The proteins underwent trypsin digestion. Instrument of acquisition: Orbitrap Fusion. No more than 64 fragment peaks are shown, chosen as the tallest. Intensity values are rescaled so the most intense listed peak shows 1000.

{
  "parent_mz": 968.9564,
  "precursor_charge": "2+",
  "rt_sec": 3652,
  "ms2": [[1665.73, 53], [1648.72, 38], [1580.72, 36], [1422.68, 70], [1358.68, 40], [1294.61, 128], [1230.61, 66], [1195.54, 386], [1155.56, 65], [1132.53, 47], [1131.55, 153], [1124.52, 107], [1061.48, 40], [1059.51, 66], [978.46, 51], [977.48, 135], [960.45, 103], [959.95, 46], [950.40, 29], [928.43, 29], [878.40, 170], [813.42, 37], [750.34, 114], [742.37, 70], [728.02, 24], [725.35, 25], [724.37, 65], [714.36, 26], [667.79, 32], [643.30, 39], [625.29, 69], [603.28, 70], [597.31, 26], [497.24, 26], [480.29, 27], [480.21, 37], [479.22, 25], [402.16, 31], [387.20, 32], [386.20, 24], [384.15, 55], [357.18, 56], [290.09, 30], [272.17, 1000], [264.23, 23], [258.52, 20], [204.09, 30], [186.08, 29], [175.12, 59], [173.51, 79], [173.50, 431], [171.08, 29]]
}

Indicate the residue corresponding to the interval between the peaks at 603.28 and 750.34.
Difference 147.06, in line with phenylalanine (F) (residue mass 147.07).

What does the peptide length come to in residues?
Residue count: 18.

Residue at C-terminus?
Arginine [R].

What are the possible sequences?
IGADGTQVAM(+15.99)VQFTDDPR (99%)

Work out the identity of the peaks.
y2 = 272.17, y10 = 1195.54, y7 = 878.40, y10-CH4SO = 1131.55, y8 = 977.48, y11 = 1294.61, y6 = 750.34, y9 = 1124.52, b10 = 960.45, y5 = 603.28, y12 = 1422.68, b8 = 742.37, b7-H2O = 625.29, y11-CH4SO = 1230.61, b11 = 1059.51, b8-H2O = 724.37, y1 = 175.12, b4 = 357.18, b16 = 1665.73, prec-H2O++ = 959.95, y12-CH4SO = 1358.68, b7 = 643.30, b16-NH3 = 1648.72, b9 = 813.42, y14 = 1580.72, y3 = 387.20, internal-DGTQ = 402.16, b6-H2O = 497.24, b8-NH3 = 725.35, internal-GTQV = 386.20

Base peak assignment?
m/z 272.17 is assigned as y2, that is, the last 2 residues (PR), charge 1+.

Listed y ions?
y1, y2, y3, y5, y6, y7, y8, y9, y10, y11, y12 and y14.